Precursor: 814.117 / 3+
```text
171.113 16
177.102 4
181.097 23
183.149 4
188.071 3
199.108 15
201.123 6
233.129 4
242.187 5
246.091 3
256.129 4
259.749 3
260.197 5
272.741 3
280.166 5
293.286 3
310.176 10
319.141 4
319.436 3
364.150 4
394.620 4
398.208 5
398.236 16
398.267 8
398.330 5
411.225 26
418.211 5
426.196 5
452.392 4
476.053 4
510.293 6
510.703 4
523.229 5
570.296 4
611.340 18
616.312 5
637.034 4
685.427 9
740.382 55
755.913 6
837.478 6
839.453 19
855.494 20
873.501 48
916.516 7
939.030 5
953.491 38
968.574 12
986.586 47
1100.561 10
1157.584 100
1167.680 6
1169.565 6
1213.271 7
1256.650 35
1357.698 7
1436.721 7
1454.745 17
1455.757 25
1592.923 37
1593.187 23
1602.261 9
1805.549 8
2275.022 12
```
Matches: {"LKLGSSVSTIPTVGFNVETVTYK": "firm"}
Calculated mass: 2439.3261 Da
Matched intensity: 70%
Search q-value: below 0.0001
From protein: ADP-ribosylation factor 6 (A0A5K4FBK7)
Protein's organism: Schistosoma mansoni
Precursor neutral mass: 2439.329 Da
Residues whose order the peaks leave open: L1-K2, L3-V7, S8-T9, Y22-K23
Identified fragments: 310.176 [y2], 411.225 [y3], 510.293 [y4], 611.340 [y5], 740.382 [y6], 839.453 [y7], 953.491 [y8], 1100.561 [y9], 1157.584 [y10], 1256.650 [y11], 1357.698 [y12], 1454.745 [y13], 242.187 [b2], 685.427 [b7], 873.501 [b9], 986.586 [b10], 570.296 [y10-18^2+], 855.494 [b9-18], 968.574 [b10-18], 171.113 [LG internal], 181.097 [PT-18 internal], 199.108 [PT internal], 201.123 [TV internal], 319.141 [GFN internal], 418.211 [VGFN internal], 616.312 [PTVGFN internal], 1455.757 [y13 M+1]

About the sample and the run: The sample material stems from Schistosoma mansoni. Recorded for this sample: material: esophageal fragment; time: adult, 45 days after mouse infection. The sample was digested using trypsin.